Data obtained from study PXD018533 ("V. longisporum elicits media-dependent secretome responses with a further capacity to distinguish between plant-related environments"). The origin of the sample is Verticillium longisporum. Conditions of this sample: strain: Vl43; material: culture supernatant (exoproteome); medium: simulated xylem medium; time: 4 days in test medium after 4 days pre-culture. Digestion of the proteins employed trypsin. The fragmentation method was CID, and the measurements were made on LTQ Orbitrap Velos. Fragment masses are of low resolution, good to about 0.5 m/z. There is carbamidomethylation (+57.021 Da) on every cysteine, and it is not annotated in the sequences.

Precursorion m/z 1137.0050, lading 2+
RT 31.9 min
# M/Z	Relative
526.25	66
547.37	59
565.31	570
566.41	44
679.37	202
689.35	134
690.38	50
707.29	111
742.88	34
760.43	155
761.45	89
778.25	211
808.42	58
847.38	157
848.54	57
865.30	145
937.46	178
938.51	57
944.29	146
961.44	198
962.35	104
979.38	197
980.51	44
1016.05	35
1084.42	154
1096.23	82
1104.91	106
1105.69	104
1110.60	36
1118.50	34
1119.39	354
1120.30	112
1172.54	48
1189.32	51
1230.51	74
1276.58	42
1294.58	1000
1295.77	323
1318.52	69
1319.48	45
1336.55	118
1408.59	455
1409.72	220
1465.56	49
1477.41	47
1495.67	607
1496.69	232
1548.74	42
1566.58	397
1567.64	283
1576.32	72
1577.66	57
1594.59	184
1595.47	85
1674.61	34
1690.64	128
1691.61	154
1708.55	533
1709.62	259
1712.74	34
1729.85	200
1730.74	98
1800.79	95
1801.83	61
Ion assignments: y11 at 1294.58, y13 at 1495.67, y5 at 565.31, b16 at 1708.55, y12 at 1408.59, y14 at 1566.58, y11 iso1 at 1295.77, y14 iso1 at 1567.64, b16 iso1 at 1709.62, y13 iso1 at 1496.69, y12 iso1 at 1409.72, b8 at 778.25, y6 at 679.37, y15 at 1729.85, b10-H2O at 961.44, b10 at 979.38, b15 at 1594.59, y8 at 937.46, b9-H2O at 847.38, b8-H2O at 760.43, b16-NH3 at 1691.61, y9 at 1084.42, b9 at 865.30, b7-H2O at 689.35, b16-H2O at 1690.64, b13 at 1336.55, b7 at 707.29, y15 iso1 at 1730.74, y16 at 1800.79, b8-H2O iso1 at 761.45, b15 iso1 at 1595.47, b13-H2O at 1318.52, b6-H2O at 526.25, y16 iso1 at 1801.83, y5-H2O at 547.37, y7 at 808.42, b9-H2O iso1 at 848.54, y8 iso1 at 938.51, b15-NH3 at 1577.66, b14 at 1465.56, b12-NH3 at 1172.54, y5 iso1 at 566.41, b10 iso1 at 980.51, y11-H2O at 1276.58, y14-H2O at 1548.74, y18²⁺ at 1016.05, y15-NH3 at 1712.74
Rank 1: GGQTEAYASNPLM[Oxidation]EENPGYTK
Posterior probability: 99%
Mass error: +0.0 ppm | Share of listed intensity explained: 85% | Cleavages seen: 12 of 20 | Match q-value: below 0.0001 | Stretches of unproven order: G1-Q3, T4-E5, P11-L12, P17-K21